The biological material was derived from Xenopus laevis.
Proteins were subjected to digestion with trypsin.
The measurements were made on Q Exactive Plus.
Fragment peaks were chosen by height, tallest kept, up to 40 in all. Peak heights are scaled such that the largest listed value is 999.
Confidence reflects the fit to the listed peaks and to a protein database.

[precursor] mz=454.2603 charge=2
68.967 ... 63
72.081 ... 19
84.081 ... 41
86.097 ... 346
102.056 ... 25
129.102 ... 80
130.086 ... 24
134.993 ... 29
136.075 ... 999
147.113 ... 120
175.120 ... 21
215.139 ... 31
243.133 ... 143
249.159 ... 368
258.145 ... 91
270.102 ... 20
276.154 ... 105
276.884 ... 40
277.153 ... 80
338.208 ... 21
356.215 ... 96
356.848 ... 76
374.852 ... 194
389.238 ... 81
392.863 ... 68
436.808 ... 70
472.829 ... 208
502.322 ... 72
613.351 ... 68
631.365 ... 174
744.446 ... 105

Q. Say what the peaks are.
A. imm Y = 136.075, a(2) = 249.159, imm L/I = 86.097, y(5) = 631.365, internal LE = 243.133, y(1) = 147.113, y(6) = 744.446, y(2) = 276.154, internal LEL = 356.215, y(2)-H2O = 258.145, y(3) = 389.238, y(1)-H2O = 129.102, b(2) = 277.153, y(4) = 502.322, y(5)-H2O = 613.351, imm K-NH3 = 84.081, internal LE-CO = 215.139, imm E = 102.056, y(1)-NH3 = 130.086, internal LEL-H2O = 338.208

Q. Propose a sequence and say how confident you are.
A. YLELLEK
How sure: 99%